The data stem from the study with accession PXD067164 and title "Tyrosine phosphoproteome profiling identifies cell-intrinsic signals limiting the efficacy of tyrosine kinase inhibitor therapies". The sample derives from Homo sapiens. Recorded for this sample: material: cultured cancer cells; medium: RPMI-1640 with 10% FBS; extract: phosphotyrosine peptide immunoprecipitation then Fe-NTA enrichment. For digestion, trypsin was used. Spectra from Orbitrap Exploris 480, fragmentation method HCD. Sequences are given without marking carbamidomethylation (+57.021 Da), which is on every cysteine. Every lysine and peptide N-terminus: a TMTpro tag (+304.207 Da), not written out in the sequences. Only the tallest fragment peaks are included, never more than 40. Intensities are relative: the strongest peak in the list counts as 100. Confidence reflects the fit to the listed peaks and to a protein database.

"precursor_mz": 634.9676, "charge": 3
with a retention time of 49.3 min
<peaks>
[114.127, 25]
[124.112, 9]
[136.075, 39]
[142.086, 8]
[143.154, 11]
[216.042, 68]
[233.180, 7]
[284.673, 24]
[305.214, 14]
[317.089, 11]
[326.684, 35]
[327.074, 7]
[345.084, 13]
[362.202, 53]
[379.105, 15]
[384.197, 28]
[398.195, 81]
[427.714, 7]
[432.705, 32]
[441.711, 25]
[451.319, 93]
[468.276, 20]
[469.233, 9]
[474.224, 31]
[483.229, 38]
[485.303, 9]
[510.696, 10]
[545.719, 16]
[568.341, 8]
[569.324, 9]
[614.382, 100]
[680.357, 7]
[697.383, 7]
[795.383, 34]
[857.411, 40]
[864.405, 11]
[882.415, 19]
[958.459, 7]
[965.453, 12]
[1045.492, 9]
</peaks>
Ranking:
1. RHT(ph)GEM(ox)PY(ph)K (fairly confident, 85%)
2. another sequence or form (doubtful, 15%)
Calculated mass: 1901.8757 Da
Precursor mass error: +2.7 ppm
Intensity explained: 29%
Cleavages seen: 2 of 8
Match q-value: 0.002
Identified fragments: y1 at 451.319; b5 at 965.453; b5 2+ at 483.229; b5-H2O 2+ at 474.224; immonium Y at 136.075; immonium Y(ph) at 216.042; whole tag at 305.214